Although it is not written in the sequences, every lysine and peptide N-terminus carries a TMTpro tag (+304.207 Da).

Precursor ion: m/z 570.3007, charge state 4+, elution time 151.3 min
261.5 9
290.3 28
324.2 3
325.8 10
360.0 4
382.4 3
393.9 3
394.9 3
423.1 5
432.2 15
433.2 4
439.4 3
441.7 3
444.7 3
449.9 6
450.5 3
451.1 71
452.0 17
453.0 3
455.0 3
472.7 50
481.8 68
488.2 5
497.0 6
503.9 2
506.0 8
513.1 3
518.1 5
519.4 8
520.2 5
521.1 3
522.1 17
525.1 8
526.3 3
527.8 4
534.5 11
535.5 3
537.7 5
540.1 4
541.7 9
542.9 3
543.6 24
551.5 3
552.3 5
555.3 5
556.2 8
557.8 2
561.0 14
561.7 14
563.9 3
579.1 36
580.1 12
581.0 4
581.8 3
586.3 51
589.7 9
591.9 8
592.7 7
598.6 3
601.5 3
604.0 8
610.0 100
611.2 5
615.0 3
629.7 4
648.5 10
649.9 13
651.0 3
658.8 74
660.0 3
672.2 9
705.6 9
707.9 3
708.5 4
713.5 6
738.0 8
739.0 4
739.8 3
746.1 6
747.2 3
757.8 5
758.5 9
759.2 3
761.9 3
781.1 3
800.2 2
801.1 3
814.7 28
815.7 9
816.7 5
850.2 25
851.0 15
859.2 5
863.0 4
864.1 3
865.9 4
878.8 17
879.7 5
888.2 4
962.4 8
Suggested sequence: NVEDTVSM(ox)FGDIAGAK
Match confidence: almost certain, 99%
Could also be: none in contention
Modifications: oxidation on M8
Theoretical neutral mass: 2277.1808 Da
Precursor mass error: -3.1 ppm
Share of listed intensity explained: 43%
Bond coverage: 8 of 15
Neutral mass: 2277.174 Da
Order taken from the database: N1-V2, E3-V6, S7-M8, G10-I12
Fragment matches:
451.1: y1
522.1: y2
261.5: y2 2+
579.1: y3
290.3: y3 2+
325.8: y4 2+
541.7: y8 2+
658.8: y10 2+
518.1: b2
962.4: b6
481.8: b6 2+
672.2: b9 2+
814.7: b12 2+
850.2: b13 2+
878.8: b14 2+
589.7: b8-H2O 2+
758.5: b11 2+ or y12 2+
452.0: y1 M+1
580.1: y3 M+1

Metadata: The analysed material came from Bacillus phage SPO1. Recorded for this sample: material: phage-infected cell lysate; extract: soluble protein after heat treatment (PISA); multiplexed conditions: buffer control, 3′3′-cGAMP 200 µM, 3′3′-cGG 200 µM; heat gradient 48–58 °C. The protease used was trypsin. Spectra from Orbitrap Eclipse, fragmentation method CID. MS2 resolution: low (0.5 m/z tolerance).